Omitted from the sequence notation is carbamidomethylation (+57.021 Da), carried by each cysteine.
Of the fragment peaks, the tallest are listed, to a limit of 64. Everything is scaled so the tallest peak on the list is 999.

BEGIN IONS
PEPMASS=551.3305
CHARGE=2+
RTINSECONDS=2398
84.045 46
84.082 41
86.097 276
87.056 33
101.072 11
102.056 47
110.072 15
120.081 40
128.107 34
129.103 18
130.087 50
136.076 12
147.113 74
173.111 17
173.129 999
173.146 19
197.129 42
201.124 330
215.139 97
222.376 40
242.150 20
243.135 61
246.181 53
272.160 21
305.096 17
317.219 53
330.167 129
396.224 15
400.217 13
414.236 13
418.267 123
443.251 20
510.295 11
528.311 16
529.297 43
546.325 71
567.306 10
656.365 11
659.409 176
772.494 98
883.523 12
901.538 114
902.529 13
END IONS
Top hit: SLEILQTAVK (99%)
Modifications: none
Mass error: +2.1 ppm
Intensity explained: 90%
Bonds covered: 8 of 9
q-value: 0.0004
Protein match: 5-methyltetrahydropteroyltriglutamate--homocysteine S-methyltransferase (SMACR_05345, A0A8S8ZWH3)
Residues: 309-318
Organism: Sordaria macrospora
Neutral mass: 1100.646 Da
Order taken from the database: S1-L2
Peak identities: {"173.129": "a2+", "201.124": "b2+", "86.097": "imm L/I", "659.409": "y6+", "330.167": "b3+", "418.267": "y4+", "901.538": "y8+", "772.494": "y7+", "215.139": "internal-LE-CO", "147.113": "y1+", "546.325": "y5+", "243.135": "internal-LE", "246.181": "y2+", "317.219": "y3+", "130.087": "y1-NH3+", "102.056": "imm E", "84.045": "imm E-H2O", "529.297": "y5-NH3+", "84.082": "imm K-NH3", "272.160": "internal-TAV", "443.251": "b4+", "242.150": "internal-LQ", "129.103": "y1-H2O+", "528.311": "y5-H2O+", "400.217": "internal-QTAV", "414.236": "internal-LQTA", "883.523": "y8-H2O+", "101.072": "imm Q"}

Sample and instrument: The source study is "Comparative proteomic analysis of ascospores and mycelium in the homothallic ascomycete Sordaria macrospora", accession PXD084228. The sample comes from Sordaria macrospora. Cleavage enzyme: trypsin. These are HCD spectra acquired on Q Exactive HF.